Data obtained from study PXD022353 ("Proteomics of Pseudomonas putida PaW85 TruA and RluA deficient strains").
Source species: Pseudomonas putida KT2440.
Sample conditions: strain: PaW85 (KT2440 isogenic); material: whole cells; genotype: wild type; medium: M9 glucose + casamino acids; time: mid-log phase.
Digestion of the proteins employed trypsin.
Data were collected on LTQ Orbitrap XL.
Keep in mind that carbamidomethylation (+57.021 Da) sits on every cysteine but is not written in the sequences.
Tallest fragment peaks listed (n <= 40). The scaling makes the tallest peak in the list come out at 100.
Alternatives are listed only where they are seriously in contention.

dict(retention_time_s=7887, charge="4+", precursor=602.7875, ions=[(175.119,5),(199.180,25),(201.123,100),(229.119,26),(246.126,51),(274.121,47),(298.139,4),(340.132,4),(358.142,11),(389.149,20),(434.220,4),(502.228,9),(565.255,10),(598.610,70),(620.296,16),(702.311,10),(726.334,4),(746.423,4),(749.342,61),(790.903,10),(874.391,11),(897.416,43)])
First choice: DICLIPSSAHGTNPATAHMAGMR
Probability correct: 90%
Formula: C99H162N32O32S3 | Calculated monoisotopic mass: 2407.1195 Da | Intensity explained: 78% | Bond coverage: 10 of 22 | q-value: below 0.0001 | Taxon: Pseudomonas putida | Measured neutral mass: 2407.121 Da | Residues whose order the peaks leave open: D1-I2, P6-A9, H10-A15, T16-A17, A20-M22
Fragment assignments: 175.119 -> y1 | 434.220 -> y4 | 565.255 -> y5 | 702.311 -> y6 | 874.391 -> y8 | 726.334 -> y14²⁺ | 897.416 -> y18²⁺ | 598.610 -> y18³⁺ | 229.119 -> b2 | 389.149 -> b3 | 502.228 -> b4 | 620.296 -> y12-H2O²⁺ | 201.123 -> a2 | 246.126 -> IC-CO internal | 274.121 -> IC internal